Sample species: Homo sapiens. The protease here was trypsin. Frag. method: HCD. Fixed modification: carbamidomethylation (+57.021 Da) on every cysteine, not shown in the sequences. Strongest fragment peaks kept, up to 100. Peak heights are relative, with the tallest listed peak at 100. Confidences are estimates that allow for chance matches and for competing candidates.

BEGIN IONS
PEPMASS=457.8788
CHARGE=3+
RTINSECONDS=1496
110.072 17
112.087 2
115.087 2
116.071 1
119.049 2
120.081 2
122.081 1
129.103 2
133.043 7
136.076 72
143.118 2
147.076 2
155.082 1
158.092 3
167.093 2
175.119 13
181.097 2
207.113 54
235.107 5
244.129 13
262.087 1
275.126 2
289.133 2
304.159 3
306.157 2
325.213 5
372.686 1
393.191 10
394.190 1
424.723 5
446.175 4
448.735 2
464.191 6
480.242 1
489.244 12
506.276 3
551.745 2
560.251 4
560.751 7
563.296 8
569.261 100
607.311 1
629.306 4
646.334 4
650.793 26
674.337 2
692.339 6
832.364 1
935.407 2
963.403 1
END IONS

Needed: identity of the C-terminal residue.
R = arginine.

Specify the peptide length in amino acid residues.
A total of 11 residues.

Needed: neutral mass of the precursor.
Taking the proton mass 1.00728 off the m/z and then multiplying by 3 gives 1370.615 Da.

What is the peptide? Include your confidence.
AYCERQ(+0.98)GLSMR, firm, 99%

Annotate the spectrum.
569.26 -> y9^2, 136.08 -> immonium Y, 207.11 -> a2, 650.79 -> y10^2, 175.12 -> y1, 489.24 -> y8^2, 393.19 -> y3, 563.30 -> y5, 133.04 -> immonium C(cam), 560.75 -> y9-NH3^2, 692.34 -> y6, 424.72 -> y7^2, 235.11 -> b2, 560.25 -> y9-H2O^2, 158.09 -> y1-NH3, 506.28 -> y4, 306.16 -> y2, 112.09 -> immonium R-NH3, 289.13 -> y2-NH3, 480.24 -> y8-H2O^2

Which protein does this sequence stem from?
Small ubiquitin-related modifier 3 (SUMO3, P55854), residues 45 to 55 (other genes whose proteins hold it: 1).

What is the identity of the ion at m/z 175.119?
m/z 175.119 is assigned as y1, that is, the last residue (R), charge 1+.

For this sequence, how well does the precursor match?
The m/z should be 457.8763 in theory, so the error is +5.4 ppm.

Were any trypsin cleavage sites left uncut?
1 in total, after R5.